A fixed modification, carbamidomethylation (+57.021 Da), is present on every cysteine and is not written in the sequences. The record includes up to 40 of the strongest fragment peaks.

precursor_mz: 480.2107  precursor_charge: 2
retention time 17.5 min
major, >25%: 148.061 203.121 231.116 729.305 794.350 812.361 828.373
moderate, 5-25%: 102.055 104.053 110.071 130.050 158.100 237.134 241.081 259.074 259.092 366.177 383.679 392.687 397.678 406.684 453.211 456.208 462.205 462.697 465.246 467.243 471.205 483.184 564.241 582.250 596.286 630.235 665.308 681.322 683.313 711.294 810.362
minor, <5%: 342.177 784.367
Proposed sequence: MVVHESEE
Estimated probability: 0.99
Chemical formula: C39H62N10O16S
Precursor error: +0.3 ppm
Order not fixed by the main ion series: none
Assigned peaks: immonium E = 102.055 | immonium M = 104.053 | immonium H = 110.071 | y1-H2O = 130.050 | y1 = 148.061 | a2 = 203.121 | b2 = 231.116 | internal-VH = 237.134 | y2-H2O = 259.092 | internal-VHE = 366.177 | b7-H2O²⁺ = 397.678 | b7²⁺ = 406.684 | internal-VHES = 453.211 | internal-VVHE = 465.246 | b4 = 467.243 | precursor-H2O²⁺ = 471.205 | internal-HESE = 483.184 | b5 = 596.286 | y5 = 630.235 | b6-H2O = 665.308 | b6 = 683.313 | y6-H2O = 711.294 | y6 = 729.305 | a7 = 784.367 | b7-H2O = 794.350 | y7-H2O = 810.362 | b7 = 812.361 | y7 = 828.373

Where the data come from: Conditions of this sample: run type: standard. Peptides were fragmented with HCD. The sample consists of synthetic peptides.